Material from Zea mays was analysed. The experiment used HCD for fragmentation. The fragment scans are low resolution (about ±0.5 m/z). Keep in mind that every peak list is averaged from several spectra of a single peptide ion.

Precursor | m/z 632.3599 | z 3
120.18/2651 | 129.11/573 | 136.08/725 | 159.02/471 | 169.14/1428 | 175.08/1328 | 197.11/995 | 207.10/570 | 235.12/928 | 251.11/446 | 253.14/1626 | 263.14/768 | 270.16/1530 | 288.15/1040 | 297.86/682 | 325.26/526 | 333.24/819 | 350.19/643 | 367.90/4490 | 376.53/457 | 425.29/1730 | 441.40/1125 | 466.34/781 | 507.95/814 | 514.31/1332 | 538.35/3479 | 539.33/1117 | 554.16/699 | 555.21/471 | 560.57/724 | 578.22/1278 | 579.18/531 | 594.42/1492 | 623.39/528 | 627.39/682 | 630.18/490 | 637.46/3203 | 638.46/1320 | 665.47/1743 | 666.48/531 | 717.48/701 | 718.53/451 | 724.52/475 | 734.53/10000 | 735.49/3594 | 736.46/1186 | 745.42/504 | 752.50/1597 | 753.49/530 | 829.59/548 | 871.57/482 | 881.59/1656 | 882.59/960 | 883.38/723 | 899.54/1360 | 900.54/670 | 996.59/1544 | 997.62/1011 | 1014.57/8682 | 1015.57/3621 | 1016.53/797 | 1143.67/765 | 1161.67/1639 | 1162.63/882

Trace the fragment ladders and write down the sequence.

The precursor at m/z 632.3599, charge 3+, has a neutral mass of 1894.058 Da.

y series, C-terminal residue first, counted from water plus a proton (19.018):
y1 175.08: +156.06 = R
y2 288.15: +113.07 = L/I
y3 425.29: +137.14 = H
y4 538.35: +113.06 = L/I
y5 637.46: +99.11 = V
y6 734.53: +97.07 = P
y7 881.59: +147.06 = F
y8 996.59: +115.00 = D
Remainder from the last y ion to MH+: 898.48 = a gap (residues unknown)

b ions in order from the N-terminus, measured from a proton (1.007):
b 466.34: +465.33 = a gap (residues unknown)
b 594.42: +128.08 = K/Q
b 665.47: +71.05 = A
b 752.50: +87.03 = S
b 899.54: +147.04 = F
b 1014.57: +115.03 = D
b 1161.67: +147.10 = F

Partial sequence: <gap 465.33>(K/Q)ASFDFPVLHLR. Mass does not tell L from I, so L stands for either.

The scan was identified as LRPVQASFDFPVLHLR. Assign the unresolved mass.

The gap of 465.33 is LRPV, calculated 465.306.
Calculated mass 1894.058 Da; observed 1894.058 Da.

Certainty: firm, 99%
Peak annotations: 175.08 (y1), 288.15 (y2), 425.29 (y3), 538.35 (y4), 637.46 (y5), 734.53 (y6), 367.90 (y6^2), 881.59 (y7), 996.59 (y8), 466.34 (b4), 594.42 (b5), 297.86 (b5^2), 665.47 (b6), 752.50 (b7), 899.54 (b8), 1014.57 (b9), 507.95 (b9^2), 1161.67 (b10), 717.48 (y6-NH3), 253.14 (b2-NH3), 350.19 (b3-NH3), 724.52 (a7), 333.24 (b6^2 or y8^3), 441.40 (b8-H2O^2 or y7^2), 120.18 (immonium F), 539.33 (y4 iso1), 638.46 (y5 iso1), 666.48 (b6 iso1), 735.49 (y6 iso1), 753.49 (b7 iso1), 882.59 (y7 iso1), 900.54 (b8 iso1), 997.62 (y8 iso1), 1015.57 (b9 iso1), 1162.63 (b10 iso1)